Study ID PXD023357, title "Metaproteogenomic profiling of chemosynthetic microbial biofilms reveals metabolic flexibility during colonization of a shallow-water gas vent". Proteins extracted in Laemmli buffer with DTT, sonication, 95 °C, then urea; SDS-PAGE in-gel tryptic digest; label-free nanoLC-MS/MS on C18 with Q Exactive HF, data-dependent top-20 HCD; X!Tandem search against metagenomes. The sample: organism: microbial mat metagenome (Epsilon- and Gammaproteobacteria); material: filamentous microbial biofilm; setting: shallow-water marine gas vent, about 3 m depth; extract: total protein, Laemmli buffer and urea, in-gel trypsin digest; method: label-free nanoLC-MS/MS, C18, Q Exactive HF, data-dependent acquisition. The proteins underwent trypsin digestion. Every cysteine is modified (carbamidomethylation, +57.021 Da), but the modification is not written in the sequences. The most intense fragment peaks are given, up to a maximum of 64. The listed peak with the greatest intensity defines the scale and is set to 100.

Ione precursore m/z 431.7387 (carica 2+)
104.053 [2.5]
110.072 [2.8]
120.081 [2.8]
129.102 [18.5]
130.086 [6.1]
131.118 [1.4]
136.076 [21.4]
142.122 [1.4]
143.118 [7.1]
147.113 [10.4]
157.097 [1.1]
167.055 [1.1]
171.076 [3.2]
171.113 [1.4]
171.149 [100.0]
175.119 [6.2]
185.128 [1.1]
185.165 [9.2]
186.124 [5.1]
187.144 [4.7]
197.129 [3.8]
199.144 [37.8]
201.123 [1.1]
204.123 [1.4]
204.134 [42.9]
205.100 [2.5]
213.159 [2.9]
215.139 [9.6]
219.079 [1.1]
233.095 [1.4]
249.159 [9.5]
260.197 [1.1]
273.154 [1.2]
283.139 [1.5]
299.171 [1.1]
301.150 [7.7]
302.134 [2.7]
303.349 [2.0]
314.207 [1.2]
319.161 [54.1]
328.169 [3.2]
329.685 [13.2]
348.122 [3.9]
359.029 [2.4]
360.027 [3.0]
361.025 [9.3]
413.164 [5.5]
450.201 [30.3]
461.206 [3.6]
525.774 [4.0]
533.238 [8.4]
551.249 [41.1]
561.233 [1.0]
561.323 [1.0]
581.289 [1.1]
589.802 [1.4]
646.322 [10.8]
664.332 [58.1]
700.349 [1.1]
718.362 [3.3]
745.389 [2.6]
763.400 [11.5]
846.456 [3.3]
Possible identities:
1. VVITMN(+0.98)GK (secure)
PTMs: deamidation on N6
Chemical formula: C37H67N9O12S
Monoisotopic mass: 861.4630 Da
Precursor mass error: -0.2 ppm
Intensity explained: 80%
Measured neutral mass: 861.463 Da
Residues the ladder does not order: none
Assigned peaks:
104.05  Imm-M
129.10  y1-H2O
130.09  y1-NH3
147.11  y1
171.15  a2
185.17  internal VI-CO
186.12  y2-H2O
187.14  internal IT-CO
197.13  internal IT-H2O
199.14  b2
204.13  y2
205.10  internal TM-CO
213.16  internal VI
215.14  internal IT
233.10  internal TM
301.15  y3-H2O
302.13  y3-NH3
314.21  internal VIT
319.16  y3
348.12  internal TMN(+0.98)
450.20  y4
461.21  internal ITMN(+0.98)
533.24  y5-H2O
551.25  y5
646.32  y6-H2O
664.33  y6
745.39  y7-H2O
763.40  y7